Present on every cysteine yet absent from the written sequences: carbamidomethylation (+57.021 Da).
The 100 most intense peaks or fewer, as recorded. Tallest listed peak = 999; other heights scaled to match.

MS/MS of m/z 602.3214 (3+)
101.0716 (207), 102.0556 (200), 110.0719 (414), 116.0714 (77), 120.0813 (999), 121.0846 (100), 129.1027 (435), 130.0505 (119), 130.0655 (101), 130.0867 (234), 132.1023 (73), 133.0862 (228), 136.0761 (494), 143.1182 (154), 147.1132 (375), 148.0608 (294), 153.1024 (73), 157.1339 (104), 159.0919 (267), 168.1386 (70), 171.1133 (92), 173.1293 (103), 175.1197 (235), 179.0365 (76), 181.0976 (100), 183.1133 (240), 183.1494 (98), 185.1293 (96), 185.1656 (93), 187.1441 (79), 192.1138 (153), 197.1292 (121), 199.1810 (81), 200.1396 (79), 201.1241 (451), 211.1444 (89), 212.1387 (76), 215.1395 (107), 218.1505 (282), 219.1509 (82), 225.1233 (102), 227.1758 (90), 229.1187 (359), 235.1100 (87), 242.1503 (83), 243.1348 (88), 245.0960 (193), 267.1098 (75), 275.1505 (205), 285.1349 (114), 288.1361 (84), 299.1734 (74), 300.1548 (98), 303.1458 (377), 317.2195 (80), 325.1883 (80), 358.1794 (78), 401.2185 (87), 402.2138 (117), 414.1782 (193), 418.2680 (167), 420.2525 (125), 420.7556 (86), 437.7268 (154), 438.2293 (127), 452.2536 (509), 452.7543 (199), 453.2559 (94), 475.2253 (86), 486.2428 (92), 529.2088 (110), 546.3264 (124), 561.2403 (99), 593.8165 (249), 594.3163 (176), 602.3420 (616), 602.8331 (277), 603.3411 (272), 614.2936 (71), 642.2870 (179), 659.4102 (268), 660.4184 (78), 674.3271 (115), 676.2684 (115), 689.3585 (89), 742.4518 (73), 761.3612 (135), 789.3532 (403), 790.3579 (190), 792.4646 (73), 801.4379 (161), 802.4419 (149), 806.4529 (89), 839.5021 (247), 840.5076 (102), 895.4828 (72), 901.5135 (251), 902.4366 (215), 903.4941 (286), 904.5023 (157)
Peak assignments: 120.08 (immonium F), 452.25 (y8++), 201.12 (a2+), 129.10 (y1-H2O+), 110.07 (immonium H), 789.35 (b6+), 147.11 (y1+), 229.12 (b2+), 903.49 (y8+), 218.15 (y2+), 659.41 (y6+), 839.50 (y8-CH4SO+), 130.09 (y1-NH3+), 902.44 (b7+), 101.07 (immonium Q), 102.06 (immonium E), 452.75 (y8++ isotope), 414.18 (int(FEH)), 790.36 (b6+ isotope), 642.29 (b5+), 418.27 (y4+), 904.50 (y8+ isotope), 761.36 (a6+), 420.25 (y8-CH4SO++), 546.33 (y5+), 529.21 (int(DFEH)), 840.51 (y8-CH4SO+ isotope), 121.08 (immonium F isotope), 453.26 (y8++ 2nd isotope), 486.24 (int(PM(+15.99)LQ)), 806.45 (y7+), 420.76 (y8-CH4SO++ isotope), 317.22 (y3+), 200.14 (y2-H2O+), 660.42 (y6+ isotope), 358.18 (b3-H2O+), 742.45 (y7-CH4SO+), 614.29 (a5+)
Assignment: LDFEHFLPM(+15.99)LQTVAK
Assignment confidence: confident
PTMs: oxidation on M9 | Calculated monoisotopic mass: 1803.9229 Da | Bond coverage: 11 of 14 | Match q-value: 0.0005 | Organism: Homo sapiens | Neutral mass: 1803.942 Da | Stretches of unproven order: L1-D2, F3-H5

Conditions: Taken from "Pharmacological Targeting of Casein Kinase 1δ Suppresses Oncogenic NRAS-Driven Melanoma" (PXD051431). Sample organism: Homo sapiens. The sample: strain: SK-MEL-103; material: cells; treatment: bait: FLAG-S-NRAS Q61R; extract: tandem affinity purification (anti-FLAG then S-protein). The proteins were cleaved with trypsin. Spectra from Q Exactive, fragmentation method HCD.